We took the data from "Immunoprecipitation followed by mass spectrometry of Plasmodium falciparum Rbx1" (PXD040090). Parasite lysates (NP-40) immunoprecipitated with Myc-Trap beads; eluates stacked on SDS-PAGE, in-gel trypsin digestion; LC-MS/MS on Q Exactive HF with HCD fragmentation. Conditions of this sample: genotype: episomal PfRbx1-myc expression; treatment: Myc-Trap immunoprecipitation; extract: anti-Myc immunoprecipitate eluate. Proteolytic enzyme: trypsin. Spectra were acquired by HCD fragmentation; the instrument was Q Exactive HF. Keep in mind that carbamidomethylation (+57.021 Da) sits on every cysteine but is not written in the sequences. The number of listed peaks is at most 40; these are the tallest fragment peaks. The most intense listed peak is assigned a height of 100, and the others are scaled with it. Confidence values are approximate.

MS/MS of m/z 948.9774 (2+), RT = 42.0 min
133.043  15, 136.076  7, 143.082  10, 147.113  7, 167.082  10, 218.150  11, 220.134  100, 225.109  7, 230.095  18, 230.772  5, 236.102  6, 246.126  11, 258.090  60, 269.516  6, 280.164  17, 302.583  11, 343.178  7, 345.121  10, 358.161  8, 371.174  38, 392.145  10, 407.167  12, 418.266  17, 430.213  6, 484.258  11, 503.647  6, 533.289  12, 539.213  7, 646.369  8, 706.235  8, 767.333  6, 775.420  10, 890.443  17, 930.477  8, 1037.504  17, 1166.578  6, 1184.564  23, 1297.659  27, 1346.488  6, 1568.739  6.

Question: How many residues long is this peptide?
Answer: 17 residues long.

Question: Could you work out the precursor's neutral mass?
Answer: Computed: 1895.940 Da. Method: (m/z − 1.00728) × 2.

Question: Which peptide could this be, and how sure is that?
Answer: AASPCIIFFDEIDSLAK (confident)

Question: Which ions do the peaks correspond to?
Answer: {"147.113": "y1", "218.150": "y2", "418.266": "y4", "533.289": "y5", "646.369": "y6", "775.420": "y7", "890.443": "y8", "1037.504": "y9", "1184.564": "y10", "1297.659": "y11", "143.082": "b2", "1166.578": "y10-H2O", "345.121": "internal SPC", "358.161": "internal DEI", "371.174": "internal PCI", "392.145": "internal FDE", "484.258": "internal PCII", "539.213": "internal FFDE", "133.043": "C(cam) immonium"}

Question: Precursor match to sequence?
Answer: From the calculated m/z, 948.9742, an error of +3.3 ppm follows.

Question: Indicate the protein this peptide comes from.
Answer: Putative cell division cycle ATPase (PF07_0047, P46468), residues 1025 to 1041.

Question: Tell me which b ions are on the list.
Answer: b2.